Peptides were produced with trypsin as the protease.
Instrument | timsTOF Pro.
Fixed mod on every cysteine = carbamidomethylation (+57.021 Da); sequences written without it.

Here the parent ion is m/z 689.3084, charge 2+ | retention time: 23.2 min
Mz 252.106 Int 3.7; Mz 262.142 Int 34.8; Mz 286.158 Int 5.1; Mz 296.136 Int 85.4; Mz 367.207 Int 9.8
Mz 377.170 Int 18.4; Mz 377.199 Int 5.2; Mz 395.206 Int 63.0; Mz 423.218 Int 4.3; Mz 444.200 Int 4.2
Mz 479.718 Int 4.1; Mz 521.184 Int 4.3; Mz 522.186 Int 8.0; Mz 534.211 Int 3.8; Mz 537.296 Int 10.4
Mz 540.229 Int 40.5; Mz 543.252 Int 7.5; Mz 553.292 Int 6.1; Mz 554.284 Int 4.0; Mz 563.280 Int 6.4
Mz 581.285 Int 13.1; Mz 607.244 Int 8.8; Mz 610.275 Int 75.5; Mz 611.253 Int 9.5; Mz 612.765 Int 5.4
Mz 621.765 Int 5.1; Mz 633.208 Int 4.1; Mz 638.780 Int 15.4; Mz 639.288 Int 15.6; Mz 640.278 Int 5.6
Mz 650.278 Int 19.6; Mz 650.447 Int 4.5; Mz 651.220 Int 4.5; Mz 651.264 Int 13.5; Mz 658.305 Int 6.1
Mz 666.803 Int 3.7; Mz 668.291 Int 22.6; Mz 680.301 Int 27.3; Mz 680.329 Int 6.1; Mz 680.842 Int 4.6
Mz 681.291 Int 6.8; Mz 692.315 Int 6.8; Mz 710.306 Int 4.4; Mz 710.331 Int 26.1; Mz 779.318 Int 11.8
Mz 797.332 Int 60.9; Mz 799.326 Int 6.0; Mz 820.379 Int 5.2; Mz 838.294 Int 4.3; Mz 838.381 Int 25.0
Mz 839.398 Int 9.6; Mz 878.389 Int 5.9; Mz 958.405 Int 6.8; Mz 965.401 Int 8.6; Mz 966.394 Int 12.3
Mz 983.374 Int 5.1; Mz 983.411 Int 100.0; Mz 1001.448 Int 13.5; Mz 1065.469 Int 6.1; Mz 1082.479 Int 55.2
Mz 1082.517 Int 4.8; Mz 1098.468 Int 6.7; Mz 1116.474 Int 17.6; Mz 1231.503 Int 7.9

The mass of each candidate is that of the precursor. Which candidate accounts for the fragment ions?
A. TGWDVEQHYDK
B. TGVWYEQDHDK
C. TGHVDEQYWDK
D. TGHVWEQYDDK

Pick D, TGHVWEQYDDK. Match counts for b and y ions: 5 for A, 5 for B, 9 for C and 17 for D.

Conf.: almost certain, 99%
Matched peaks: {"262.142": "y2", "296.136": "b3", "367.207": "a4", "377.170": "y3", "377.199": "b4-18", "395.206": "b4", "522.186": "internal QYDD", "540.229": "y4", "553.292": "a5", "563.280": "b5-18", "581.285": "b5", "607.244": "b10-18(2+)", "610.275": "y9(2+)", "638.780": "y10(2+)", "639.288": "y10(2+) 13C", "650.278": "y5-18", "651.264": "y5-17", "668.291": "y5", "680.301": "precursor-18(2+)", "692.315": "b6-18", "710.331": "b6", "779.318": "y6-18", "797.332": "y6", "820.379": "b7-18", "838.381": "b7", "965.401": "y7-18", "966.394": "y7-17", "983.411": "y7", "1001.448": "b8", "1065.469": "y8-17", "1082.479": "y8", "1098.468": "b9-18", "1116.474": "b9", "1231.503": "b10"}